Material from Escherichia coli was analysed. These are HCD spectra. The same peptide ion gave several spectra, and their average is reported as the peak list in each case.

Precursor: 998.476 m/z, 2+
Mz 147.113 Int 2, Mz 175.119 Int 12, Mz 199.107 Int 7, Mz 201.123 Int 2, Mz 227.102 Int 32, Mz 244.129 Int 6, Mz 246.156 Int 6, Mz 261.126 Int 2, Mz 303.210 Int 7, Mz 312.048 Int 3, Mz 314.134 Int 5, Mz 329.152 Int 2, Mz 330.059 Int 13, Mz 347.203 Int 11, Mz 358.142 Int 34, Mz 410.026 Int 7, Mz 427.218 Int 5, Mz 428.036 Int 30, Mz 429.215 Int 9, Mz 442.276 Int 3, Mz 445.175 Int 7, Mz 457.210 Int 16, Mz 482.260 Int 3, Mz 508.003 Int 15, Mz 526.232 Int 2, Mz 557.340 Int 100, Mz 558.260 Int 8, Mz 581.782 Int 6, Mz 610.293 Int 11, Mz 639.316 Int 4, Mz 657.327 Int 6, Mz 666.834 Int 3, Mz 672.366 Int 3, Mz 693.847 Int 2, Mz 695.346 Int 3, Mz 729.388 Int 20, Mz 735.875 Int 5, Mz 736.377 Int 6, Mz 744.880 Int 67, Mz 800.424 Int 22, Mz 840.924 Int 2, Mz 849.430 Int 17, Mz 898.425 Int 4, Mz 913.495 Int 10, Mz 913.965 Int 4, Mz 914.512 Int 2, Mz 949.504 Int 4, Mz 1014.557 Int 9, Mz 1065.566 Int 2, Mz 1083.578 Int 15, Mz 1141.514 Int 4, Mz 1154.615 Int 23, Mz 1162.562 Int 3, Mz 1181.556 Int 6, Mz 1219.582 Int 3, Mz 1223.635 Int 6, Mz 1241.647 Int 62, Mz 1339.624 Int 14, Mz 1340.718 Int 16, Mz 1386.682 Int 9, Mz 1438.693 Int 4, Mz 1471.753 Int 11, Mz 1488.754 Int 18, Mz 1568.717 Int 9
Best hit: LSPEMVSAS[Phospho]TLAGDPITAR (highly likely, 95%)
Modifications: phosphorylation on S9
Formula: C81H139N22O32PS
Calculated monoisotopic mass: 1994.9384 Da
Explained intensity: 64%
Order not shown by the fragments: L1-S2, P3-E4, S7-A8, T10-L11, P15-I16
Assigned peaks: 175.119 y1 | 199.107 int PE-CO | 201.123 b2 | 227.102 int PE | 246.156 y2 | 314.134 int SPE | 347.203 y3 | 358.142 int PEM | 427.218 b4 | 442.276 y4-H2O | 445.175 int SPEM | 457.210 int PEMV | 557.340 y5 | 558.260 b5 | 639.316 b6-H2O | 657.327 b6 | 672.366 y6 | 729.388 y7 | 736.377 y15-H3PO4^2 | 800.424 y8 | 849.430 y17-H3PO4^2 | 898.425 y17^2 | 1014.557 y10 | 1083.578 y11-H3PO4 | 1154.615 y12-H3PO4 | 1181.556 y11 | 1241.647 y13-H3PO4 | 1339.624 y13 | 1340.718 y14-H3PO4 | 1438.693 y14 | 1471.753 y15-H3PO4